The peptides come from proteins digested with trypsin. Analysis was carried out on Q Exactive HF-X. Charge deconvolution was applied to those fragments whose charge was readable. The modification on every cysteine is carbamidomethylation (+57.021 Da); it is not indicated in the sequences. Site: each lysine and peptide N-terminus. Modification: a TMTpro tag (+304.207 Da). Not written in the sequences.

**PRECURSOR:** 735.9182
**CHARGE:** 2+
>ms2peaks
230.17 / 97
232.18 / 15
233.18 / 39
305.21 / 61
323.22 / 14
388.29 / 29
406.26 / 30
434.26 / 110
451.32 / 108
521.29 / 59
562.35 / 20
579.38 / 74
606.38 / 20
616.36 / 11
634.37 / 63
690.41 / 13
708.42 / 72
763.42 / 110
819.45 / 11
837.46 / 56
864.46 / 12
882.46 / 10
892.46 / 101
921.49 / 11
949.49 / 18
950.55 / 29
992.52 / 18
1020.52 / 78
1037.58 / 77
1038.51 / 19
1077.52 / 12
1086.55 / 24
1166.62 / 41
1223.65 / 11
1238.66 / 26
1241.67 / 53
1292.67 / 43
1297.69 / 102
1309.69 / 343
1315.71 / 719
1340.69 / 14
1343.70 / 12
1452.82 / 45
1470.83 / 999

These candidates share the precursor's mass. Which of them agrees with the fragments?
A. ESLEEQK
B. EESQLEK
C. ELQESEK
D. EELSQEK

A - ESLEEQK. For the b and y ions, the match counts are 12 for A, 4 for B, 4 for C and 6 for D.

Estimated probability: 99%
Annotated peaks:
451.32	y1
579.38	y2
708.42	y3
837.46	y4
950.55	y5
1037.58	y6
434.26	b1
521.29	b2
634.37	b3
763.42	b4
892.46	b5
1020.52	b6
562.35	y2-NH3
690.41	y3-H2O
819.45	y4-H2O
616.36	b3-H2O
406.26	a1
606.38	a3
864.46	a5
992.52	a6
1470.83	precursor
305.21	whole tag